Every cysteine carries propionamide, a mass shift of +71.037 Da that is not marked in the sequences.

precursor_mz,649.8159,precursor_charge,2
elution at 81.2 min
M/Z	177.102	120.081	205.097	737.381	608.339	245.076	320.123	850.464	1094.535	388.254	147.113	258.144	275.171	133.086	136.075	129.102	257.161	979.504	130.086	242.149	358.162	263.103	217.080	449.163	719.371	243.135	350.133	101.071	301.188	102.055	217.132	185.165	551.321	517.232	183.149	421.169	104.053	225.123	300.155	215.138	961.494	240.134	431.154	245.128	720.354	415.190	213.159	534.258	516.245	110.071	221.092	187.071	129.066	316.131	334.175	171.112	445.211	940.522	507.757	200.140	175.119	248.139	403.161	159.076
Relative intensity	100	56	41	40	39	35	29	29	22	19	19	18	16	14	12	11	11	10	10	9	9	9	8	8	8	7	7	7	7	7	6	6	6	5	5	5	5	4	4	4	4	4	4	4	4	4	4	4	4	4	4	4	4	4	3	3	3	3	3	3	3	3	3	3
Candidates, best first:
* GFDELEGYLQK | 0.99
PTMs: none
Intensity explained: 86%
Cleavages seen: 9 of 10
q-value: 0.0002
From protein: Galactose mutarotase (GALM, Q5EA79)
Location: 58-68
Organism: Bos taurus
Specificity: one end was not made by the enzyme
Stretches of unproven order: G1-F2
Fragment matches:
immonium Q: 101.071
immonium E: 102.055
immonium F: 120.081
y1-H2O: 129.102
y1-NH3: 130.086
immonium Y: 136.075
y1: 147.113
EG-CO internal: 159.076
a2: 177.102
EG internal: 187.071
b2: 205.097
EL-CO internal: 215.138
DE-CO internal: 217.080
GY internal: 221.092
EL-H2O internal: 225.123
LQ internal: 242.149
EL internal: 243.135
DE internal: 245.076
y2-H2O: 257.161
y2-NH3: 258.144
FD internal: 263.103
y2: 275.171
LEG internal: 300.155
b3: 320.123
GYL internal: 334.175
EGY internal: 350.133
DEL internal: 358.162
y3: 388.254
a4: 421.169
b4-H2O: 431.154
b4: 449.163
y4: 551.321
y5: 608.339
y6-H2O: 719.371
y6-NH3: 720.354
y6: 737.381
y7: 850.464
y8-H2O: 961.494
y8: 979.504
y9: 1094.535

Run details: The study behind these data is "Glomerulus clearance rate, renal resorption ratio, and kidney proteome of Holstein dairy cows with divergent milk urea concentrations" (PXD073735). Organism(s): Bos taurus. Sample details: strain: German Holstein; material: kidney cortex and medulla; medium: total mixed ration, 15% crude protein. The sample was digested using trypsin. Analysis was carried out on Q Exactive HF.